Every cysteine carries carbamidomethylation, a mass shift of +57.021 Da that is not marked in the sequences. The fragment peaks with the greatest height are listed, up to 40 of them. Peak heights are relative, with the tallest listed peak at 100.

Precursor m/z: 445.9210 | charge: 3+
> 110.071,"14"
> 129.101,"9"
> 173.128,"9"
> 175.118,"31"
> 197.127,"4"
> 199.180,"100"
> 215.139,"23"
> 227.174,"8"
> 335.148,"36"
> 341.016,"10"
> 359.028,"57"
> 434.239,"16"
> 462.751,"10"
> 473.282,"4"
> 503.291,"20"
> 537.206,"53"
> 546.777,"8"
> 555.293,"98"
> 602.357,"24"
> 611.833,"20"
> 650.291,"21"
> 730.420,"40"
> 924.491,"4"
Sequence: LIGQGHQVTVQR (99%)
Modified residues: none | Molecular formula: C57H98N20O17 | Calculated monoisotopic mass: 1334.7419 Da | Mass error: -0.5 ppm | Intensity explained: 64% | Bonds covered: 8 of 11 | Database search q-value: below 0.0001 | Protein match: NAD(P) transhydrogenase subunit alpha part 1 (pntAA, A0A140FVX4) | Taxon: Pseudomonas putida | Precursor neutral mass: 1334.741 Da | Stretches of unproven order: G3-Q4, T9-Q11
Peak assignments:
  175.118 y1
  503.291 y4
  602.357 y5
  730.420 y6
  434.239 y7 2+
  924.491 y8
  462.751 y8 2+
  555.293 y10 2+
  611.833 y11 2+
  227.174 b2
  546.777 y10-NH3 2+
  199.180 a2
  110.071 Imm-H

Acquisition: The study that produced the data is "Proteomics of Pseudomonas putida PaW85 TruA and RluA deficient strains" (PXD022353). Species sampled: Pseudomonas putida KT2440. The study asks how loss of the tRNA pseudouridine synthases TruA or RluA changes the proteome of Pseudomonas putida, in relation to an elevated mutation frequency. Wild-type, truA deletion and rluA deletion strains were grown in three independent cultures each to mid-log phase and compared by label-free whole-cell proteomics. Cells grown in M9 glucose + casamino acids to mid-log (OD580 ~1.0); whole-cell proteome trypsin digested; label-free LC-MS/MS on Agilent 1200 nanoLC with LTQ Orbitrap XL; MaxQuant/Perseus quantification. Sample details: strain: PaW85 (KT2440 isogenic); material: whole cells; genotype: truA deletion; medium: M9 glucose + casamino acids; time: mid-log phase. Cleavage enzyme: trypsin. Data were collected on LTQ Orbitrap XL.